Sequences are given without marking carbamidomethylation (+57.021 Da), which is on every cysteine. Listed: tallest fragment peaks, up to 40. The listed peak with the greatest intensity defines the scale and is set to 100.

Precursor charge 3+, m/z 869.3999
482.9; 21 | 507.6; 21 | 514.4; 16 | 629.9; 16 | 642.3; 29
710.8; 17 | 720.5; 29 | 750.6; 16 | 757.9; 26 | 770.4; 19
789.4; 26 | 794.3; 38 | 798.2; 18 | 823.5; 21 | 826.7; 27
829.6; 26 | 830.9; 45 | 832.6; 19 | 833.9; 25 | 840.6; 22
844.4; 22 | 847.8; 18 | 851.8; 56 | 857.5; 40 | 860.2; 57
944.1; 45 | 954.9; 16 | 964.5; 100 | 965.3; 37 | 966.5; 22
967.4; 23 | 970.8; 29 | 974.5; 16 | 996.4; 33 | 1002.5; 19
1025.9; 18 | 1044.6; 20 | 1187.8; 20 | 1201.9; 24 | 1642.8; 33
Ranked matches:
- LGIYSDAGYQTCQGQPGSLGNEYK - 60%
Annotation: y9 = 964.5, y9^2 = 482.9, y15^2 = 833.9, y17^2 = 944.1, b14^2 = 757.9, b15 = 1642.8, b7 or b13-18^2 = 720.5, y9 M+1 = 965.3

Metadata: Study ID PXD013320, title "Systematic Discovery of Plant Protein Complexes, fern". Species sampled: Ceratopteris richardii. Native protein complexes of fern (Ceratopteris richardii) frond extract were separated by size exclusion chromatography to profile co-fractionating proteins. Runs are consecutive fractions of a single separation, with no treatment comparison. Recorded for this sample: run type: fraction series; material: frond extract; extract: native extract, size exclusion chromatography. Proteins were cut into peptides with trypsin. Mass spectrometer: Orbitrap Fusion. The fragment scans are low resolution (about ±0.5 m/z).